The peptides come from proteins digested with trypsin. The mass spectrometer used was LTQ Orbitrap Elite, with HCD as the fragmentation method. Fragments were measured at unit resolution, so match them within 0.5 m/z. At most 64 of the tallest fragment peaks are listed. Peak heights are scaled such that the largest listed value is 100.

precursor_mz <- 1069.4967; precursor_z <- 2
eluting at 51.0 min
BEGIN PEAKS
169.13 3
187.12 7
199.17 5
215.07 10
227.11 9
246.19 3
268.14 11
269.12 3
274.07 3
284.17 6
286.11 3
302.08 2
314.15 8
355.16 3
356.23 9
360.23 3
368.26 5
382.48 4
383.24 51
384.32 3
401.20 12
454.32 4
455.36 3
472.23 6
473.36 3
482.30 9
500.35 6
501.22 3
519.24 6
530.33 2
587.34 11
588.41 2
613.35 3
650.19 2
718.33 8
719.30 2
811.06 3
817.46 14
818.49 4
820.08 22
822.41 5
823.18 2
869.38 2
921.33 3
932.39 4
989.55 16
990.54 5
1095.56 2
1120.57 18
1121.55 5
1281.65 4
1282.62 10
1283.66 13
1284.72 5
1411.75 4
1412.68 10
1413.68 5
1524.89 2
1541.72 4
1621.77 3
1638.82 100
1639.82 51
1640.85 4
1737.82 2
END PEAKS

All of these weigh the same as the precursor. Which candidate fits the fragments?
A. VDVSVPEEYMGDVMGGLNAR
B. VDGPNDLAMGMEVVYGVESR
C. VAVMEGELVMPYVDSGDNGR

A; VDVSVPEEYMGDVMGGLNAR. Matched b and y ions: 21 for A, 2 for B and 5 for C.

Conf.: 99%
Peak assignments: 246.19 (y2); 360.23 (y3); 473.36 (y4); 530.33 (y5); 587.34 (y6); 718.33 (y7); 817.46 (y8); 932.39 (y9); 989.55 (y10); 1120.57 (y11); 1283.66 (y12); 1412.68 (y13); 1541.72 (y14); 1638.82 (y15); 820.08 (y15²⁺); 1737.82 (y16); 869.38 (y16²⁺); 215.07 (b2); 314.15 (b3); 401.20 (b4); 500.35 (b5); 1621.77 (y15-NH3); 383.24 (b4-H2O); 482.30 (b5-H2O); 187.12 (a2); 286.11 (a3); 472.23 (a5); 384.32 (b4-H2O M+1); 501.22 (b5 M+1); 588.41 (y6 M+1); 719.30 (y7 M+1); 818.49 (y8 M+1); 1284.72 (y12 M+1); 1413.68 (y13 M+1); 1639.82 (y15 M+1)